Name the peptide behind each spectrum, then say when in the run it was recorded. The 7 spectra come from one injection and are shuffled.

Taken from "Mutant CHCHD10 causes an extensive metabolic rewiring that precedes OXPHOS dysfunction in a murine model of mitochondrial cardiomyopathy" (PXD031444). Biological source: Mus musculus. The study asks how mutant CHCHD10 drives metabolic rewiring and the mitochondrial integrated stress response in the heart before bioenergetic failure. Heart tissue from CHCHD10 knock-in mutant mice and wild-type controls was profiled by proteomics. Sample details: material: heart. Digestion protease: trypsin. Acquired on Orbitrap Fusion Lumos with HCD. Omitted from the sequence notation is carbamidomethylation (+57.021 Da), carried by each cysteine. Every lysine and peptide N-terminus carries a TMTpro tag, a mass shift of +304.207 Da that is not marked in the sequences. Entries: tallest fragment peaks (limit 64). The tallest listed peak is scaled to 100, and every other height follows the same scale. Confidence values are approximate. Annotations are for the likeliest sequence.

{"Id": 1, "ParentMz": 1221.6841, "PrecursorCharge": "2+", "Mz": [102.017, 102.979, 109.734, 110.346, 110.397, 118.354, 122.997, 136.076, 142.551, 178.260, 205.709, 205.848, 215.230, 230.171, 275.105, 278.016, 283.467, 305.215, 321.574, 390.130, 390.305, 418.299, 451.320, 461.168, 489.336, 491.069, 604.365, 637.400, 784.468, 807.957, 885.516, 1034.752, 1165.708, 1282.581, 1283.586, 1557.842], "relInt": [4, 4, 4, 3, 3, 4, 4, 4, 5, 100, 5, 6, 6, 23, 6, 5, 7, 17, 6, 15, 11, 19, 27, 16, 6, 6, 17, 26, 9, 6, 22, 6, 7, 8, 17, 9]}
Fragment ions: 136.08 immonium Y | 305.22 intact tag | 390.31 a1 | 418.30 b1 | 451.32 y1 | 489.34 b2 | 604.37 b3 | 637.40 y2 | 784.47 y3 | 885.52 y4 | 1165.71 b5 | 1557.84 b8
Top candidate: IADEKYNDTFWK
Reliability: very high
tR = 67.3 min

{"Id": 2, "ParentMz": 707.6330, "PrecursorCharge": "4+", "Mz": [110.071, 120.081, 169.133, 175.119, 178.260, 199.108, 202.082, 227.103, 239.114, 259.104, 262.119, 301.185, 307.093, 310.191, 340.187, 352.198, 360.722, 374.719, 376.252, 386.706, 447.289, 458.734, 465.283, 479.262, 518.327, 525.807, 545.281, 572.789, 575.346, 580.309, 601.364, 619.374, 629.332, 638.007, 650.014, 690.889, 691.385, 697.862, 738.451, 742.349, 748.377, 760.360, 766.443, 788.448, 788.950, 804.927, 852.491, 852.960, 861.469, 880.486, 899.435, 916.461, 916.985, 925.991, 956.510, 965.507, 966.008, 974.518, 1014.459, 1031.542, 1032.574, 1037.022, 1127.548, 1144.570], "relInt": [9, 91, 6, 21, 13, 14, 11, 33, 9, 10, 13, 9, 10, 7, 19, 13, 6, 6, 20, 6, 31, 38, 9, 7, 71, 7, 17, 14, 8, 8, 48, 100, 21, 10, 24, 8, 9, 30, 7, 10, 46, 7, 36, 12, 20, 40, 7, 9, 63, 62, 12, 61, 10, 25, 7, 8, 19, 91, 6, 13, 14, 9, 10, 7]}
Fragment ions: 110.07 immonium H | 120.08 immonium F | 175.12 y1 | 199.11 int PE-CO | 227.10 int PE | 239.11 int TH | 262.12 int FN | 340.19 int PEL | 352.20 int ITH | 376.25 b1 | 386.71 y6++ | 447.29 b2 | 458.73 y8++ | 465.28 int LITH | 479.26 int HILD | 518.33 b3 | 572.79 y10++ | 601.36 b4-H2O | 619.37 b4 | 629.33 y11++ | 650.01 y17+++ | 697.86 y12++ | 738.45 a5 | 766.44 b5 | 804.93 y14++ | 852.49 a6 | 852.96 y15-NH3++ | 861.47 y15++ | 880.49 b6 | 899.44 y8-NH3 | 916.46 y8 | 916.99 y16-H2O++ | 925.99 y16++ | 965.51 y17-H2O++ | 966.01 y17-NH3++ | 974.52 y17++ | 1014.46 y9-NH3 | 1031.54 y18++ | 1127.55 y10-NH3 | 1144.57 y10
Top candidate: AAATFNPELITHILDGSPENTRR
Reliability: very high
tR = 87.4 min

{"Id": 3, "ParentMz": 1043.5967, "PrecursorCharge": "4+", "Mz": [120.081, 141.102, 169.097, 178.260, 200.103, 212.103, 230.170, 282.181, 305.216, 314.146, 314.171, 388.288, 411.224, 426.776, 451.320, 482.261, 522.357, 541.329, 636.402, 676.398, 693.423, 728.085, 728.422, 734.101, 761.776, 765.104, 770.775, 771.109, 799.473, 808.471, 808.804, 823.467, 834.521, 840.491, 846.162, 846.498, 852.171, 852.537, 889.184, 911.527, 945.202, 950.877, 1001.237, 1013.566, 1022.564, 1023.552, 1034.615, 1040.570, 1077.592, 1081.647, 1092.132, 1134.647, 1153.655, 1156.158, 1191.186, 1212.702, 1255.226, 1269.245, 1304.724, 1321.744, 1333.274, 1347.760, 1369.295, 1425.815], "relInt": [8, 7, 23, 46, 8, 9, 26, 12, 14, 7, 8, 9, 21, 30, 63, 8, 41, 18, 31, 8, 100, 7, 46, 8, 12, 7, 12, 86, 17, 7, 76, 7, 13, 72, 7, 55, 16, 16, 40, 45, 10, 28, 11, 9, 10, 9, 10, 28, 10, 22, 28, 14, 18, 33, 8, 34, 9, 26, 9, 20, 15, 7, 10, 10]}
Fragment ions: 120.08 immonium F | 141.10 int PA-CO | 169.10 int PA | 200.10 int QA | 212.10 int NP | 282.18 int PAL | 305.22 intact tag | 314.15 int QAN | 314.17 int ALE | 411.22 int PALE | 426.78 b2++ | 451.32 y1 | 482.26 int PALEA | 522.36 y2 | 541.33 b4++ | 636.40 y3 | 676.40 y4-NH3 | 693.42 y4 | 728.42 b12+++ | 771.11 b13+++ | 808.80 b14+++ | 823.47 y5-NH3 | 834.52 b7++ | 840.49 y5 | 846.50 b15+++ | 852.54 b2 | 889.18 b16+++ | 911.53 y6 | 950.88 b18+++ | 1022.56 y7-H2O | 1023.55 y7-NH3 | 1034.62 b11++ | 1040.57 y7 | 1081.65 b4 | 1092.13 b12++ | 1153.66 y8 | 1156.16 b13++ | 1212.70 b14++ | 1269.25 b15++ | 1304.72 y10-NH3 | 1321.74 y10 | 1333.27 b16++ | 1425.82 b18++
Top candidate: KDQTPGKGTLEDQIIQANPALEAFGNAK
Reliability: very high
tR = 83.6 min

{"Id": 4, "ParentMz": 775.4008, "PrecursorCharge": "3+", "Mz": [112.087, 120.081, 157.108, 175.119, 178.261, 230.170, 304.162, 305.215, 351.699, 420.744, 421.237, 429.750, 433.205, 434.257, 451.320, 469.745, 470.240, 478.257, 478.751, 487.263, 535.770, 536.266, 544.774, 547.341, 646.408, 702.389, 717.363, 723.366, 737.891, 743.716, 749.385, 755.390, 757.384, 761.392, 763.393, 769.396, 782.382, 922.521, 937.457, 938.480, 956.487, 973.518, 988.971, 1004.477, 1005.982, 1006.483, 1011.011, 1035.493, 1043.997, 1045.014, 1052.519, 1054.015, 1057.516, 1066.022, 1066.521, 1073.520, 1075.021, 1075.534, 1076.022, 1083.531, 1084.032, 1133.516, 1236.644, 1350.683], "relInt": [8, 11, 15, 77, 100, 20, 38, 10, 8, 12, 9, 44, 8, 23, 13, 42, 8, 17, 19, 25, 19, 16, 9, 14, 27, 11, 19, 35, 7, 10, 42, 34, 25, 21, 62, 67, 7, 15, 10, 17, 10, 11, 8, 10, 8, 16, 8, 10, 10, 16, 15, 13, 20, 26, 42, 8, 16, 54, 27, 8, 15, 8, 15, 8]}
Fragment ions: 112.09 immonium R-NH3 | 120.08 immonium F | 157.11 y1-H2O | 175.12 y1 | 304.16 y2 | 305.22 intact tag | 351.70 y5++ | 420.74 y6-H2O++ | 421.24 y6-NH3++ | 429.75 y6++ | 433.21 y3 | 434.26 b1 | 478.26 y7-H2O++ | 478.75 y7-NH3++ | 487.26 y7++ | 535.77 y8-H2O++ | 536.27 y8-NH3++ | 544.77 y8++ | 547.34 b2 | 646.41 b3 | 702.39 y5 | 769.40 precursor-H2O+++ | 922.52 b5 | 937.46 y15-NH3++ | 956.49 y7-NH3 | 973.52 y7 | 1011.01 b14++ | 1075.53 b15++ | 1236.64 b8
Top candidate: ELVEFAQDDDRLREER
Reliability: very high
tR = 51.4 min

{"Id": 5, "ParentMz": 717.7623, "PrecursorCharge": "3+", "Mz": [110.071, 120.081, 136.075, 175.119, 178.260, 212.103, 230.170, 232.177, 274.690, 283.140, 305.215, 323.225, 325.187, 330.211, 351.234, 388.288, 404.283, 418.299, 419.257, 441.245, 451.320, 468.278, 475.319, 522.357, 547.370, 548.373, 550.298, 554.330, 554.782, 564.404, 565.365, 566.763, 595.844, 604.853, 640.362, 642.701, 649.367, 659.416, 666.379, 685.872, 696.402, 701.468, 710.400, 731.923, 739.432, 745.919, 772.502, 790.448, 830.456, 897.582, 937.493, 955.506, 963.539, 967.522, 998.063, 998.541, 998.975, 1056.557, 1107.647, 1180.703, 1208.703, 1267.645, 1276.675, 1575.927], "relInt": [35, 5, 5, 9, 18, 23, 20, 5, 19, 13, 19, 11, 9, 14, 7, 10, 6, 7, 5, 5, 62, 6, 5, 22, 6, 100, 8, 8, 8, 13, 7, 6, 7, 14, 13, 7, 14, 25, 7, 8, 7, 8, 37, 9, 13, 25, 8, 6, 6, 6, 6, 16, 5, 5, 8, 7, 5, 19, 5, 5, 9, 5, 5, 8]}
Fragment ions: 136.08 immonium Y | 274.69 y2++ | 283.14 int PNA | 305.22 intact tag | 441.25 b4++ | 451.32 y1 | 548.37 y2 | 554.33 b6++ | 595.84 b7-H2O++ | 604.85 b7++ | 710.40 b9++ | 745.92 b10++ | 1107.65 b6 | 1180.70 a7 | 1208.70 b7
Top candidate: QRYEILTPNAIPK
Reliability: very high
tR = 57.8 min

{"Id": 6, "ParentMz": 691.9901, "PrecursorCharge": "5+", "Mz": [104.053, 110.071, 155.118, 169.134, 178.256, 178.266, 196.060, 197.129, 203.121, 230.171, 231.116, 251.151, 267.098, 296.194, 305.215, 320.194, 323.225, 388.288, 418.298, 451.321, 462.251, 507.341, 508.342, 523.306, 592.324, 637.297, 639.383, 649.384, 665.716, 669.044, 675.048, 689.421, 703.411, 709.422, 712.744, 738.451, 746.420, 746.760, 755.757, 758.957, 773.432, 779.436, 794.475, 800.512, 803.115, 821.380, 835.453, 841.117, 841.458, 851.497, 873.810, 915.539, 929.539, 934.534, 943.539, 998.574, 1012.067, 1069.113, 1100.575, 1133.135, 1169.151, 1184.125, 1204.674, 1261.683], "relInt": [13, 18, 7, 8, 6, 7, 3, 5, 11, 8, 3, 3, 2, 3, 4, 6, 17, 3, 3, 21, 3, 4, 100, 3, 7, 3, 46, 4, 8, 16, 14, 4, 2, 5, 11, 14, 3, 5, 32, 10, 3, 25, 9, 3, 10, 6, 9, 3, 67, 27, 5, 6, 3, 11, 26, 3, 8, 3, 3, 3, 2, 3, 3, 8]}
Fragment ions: 104.05 immonium M | 110.07 immonium H | 169.13 int PV-CO | 197.13 int PV | 203.12 int VM-CO | 231.12 int VM | 251.15 int HL | 305.22 intact tag | 320.19 y3++ | 451.32 y1 | 508.34 y2 | 639.38 y3 | 675.05 b16+++ | 709.42 b10++ | 712.74 b17+++ | 738.45 y4 | 755.76 b18+++ | 758.96 b11++ | 779.44 b19+++ | 794.48 b12++ | 803.12 b20+++ | 841.46 b21+++ | 851.50 b13++ | 873.81 b22+++ | 934.53 b15-H2O++ | 943.54 b15++ | 1012.07 b16++ | 1133.14 b18++ | 1261.68 b21++
Top candidate: VTDRNITLSLVANPSHLEAADPVVMGK
Reliability: very high
tR = 67.5 min

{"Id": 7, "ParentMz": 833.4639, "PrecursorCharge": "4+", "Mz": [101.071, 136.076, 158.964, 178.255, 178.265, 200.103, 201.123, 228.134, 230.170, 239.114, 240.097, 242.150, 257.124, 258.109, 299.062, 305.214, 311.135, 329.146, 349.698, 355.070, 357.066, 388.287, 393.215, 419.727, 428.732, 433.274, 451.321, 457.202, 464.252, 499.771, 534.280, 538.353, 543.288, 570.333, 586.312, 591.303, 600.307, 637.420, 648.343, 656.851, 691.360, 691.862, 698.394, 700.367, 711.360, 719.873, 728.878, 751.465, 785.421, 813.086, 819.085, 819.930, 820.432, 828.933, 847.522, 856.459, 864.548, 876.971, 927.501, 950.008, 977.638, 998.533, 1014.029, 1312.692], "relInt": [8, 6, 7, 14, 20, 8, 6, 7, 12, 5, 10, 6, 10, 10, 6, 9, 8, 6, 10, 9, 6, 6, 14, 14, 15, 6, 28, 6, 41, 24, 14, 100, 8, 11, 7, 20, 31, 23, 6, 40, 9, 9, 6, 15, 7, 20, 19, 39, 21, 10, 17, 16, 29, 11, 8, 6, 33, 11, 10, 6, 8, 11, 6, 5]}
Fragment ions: 101.07 immonium Q | 200.10 int AQ | 201.12 int LS | 228.13 int NL | 240.10 int QE-H2O | 242.15 int LQ | 257.12 int QQ | 258.11 int QE | 305.21 intact tag | 311.14 int QEA-H2O | 329.15 int QEA | 349.70 b4++ | 393.22 b5++ | 419.73 b6-H2O++ | 428.73 b6++ | 433.27 b2 | 451.32 y1 | 457.20 int QEAQ | 464.25 b7++ | 499.77 b8++ | 534.28 b9-H2O++ | 538.35 y2 | 543.29 b9++ | 570.33 b3 | 591.30 b10-H2O++ | 600.31 b10++ | 637.42 y3 | 648.34 b11-NH3++ | 656.85 b11++ | 691.36 b12-H2O++ | 691.86 b12-H2O++ isotope | 698.39 b4 | 700.37 b12++ | 719.87 b13-H2O++ | 728.88 b13++ | 751.47 y4 | 785.42 b5 | 819.93 b15-H2O++ | 820.43 b15-H2O++ isotope | 828.93 b15++ | 847.52 y5-NH3 | 856.46 b6 | 864.55 y5 | 876.97 b16-NH3++ | 927.50 b7 | 977.64 y6 | 998.53 b8 | 1014.03 b18++ | 1312.69 b11
Top candidate: AGHQSAAASNLSGLSLQEAQQILNVSK
Reliability: very high
tR = 87.7 min